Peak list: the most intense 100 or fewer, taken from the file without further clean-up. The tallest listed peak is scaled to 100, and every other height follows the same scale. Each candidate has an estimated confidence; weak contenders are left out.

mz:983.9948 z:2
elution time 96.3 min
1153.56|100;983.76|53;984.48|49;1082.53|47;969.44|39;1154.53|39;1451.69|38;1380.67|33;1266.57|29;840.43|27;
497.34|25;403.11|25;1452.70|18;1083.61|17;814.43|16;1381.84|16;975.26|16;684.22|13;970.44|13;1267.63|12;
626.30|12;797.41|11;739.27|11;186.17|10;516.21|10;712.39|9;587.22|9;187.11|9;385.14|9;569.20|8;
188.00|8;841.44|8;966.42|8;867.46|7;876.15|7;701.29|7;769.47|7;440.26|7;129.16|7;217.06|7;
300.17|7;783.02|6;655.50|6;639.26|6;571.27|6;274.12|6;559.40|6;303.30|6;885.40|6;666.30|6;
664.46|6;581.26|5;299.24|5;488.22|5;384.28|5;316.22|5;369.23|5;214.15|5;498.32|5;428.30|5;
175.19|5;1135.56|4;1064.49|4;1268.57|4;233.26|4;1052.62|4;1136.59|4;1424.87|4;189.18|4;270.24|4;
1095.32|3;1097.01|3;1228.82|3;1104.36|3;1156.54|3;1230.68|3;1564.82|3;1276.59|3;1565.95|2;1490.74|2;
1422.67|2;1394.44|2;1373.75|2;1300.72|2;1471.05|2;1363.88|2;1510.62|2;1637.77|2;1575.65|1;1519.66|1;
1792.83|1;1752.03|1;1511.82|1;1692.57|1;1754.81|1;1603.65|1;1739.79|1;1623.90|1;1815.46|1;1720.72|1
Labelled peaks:
  175.19 y1
  217.06 b2
  274.12 b3
  303.30 y2
  385.14 b4-H2O
  403.11 b4
  440.26 y3
  488.22 a5
  497.34 y4
  516.21 b5
  569.20 b6-H2O
  587.22 b6
  626.30 y5
  684.22 b7-NH3
  701.29 b7
  739.27 y6
  783.02 y14^2+
  797.41 b8-NH3
  814.43 b8
  840.43 y7
  841.44 y7 iso1
  876.15 y16^2+
  885.40 b9
  969.44 y8
  970.44 y8 iso1
  975.26 p-H2O^2+
  1064.49 y9-H2O
  1082.53 y9
  1083.61 y9 iso1
  1135.56 y10-H2O
  1153.56 y10
  1154.53 y10 iso1
  1266.57 y11
  1267.63 y11 iso1
  1380.67 y12
  1381.84 y12 iso1
  1451.69 y13
  1564.82 y14
  1565.95 y14 iso1
  1792.83 b17
Leading candidate: SEGEIANIALETLEGHQR (confident)
PTMs: none
Elemental formula: C82H135N25O31
Precursor error: -0.3 ppm
Explained intensity: 65%
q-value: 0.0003
From protein: Flotillin-1b isoform X1 (flot1b, A0AC58HF97)
Neutral mass: 1965.975 Da

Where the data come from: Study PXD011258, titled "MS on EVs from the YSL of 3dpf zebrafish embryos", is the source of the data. The sample was prepared from Danio rerio. Recorded for this sample: material: extracellular vesicles. Digestion protease: trypsin. Instrument: LTQ Orbitrap, HCD. MS2 resolution: low (0.5 m/z tolerance).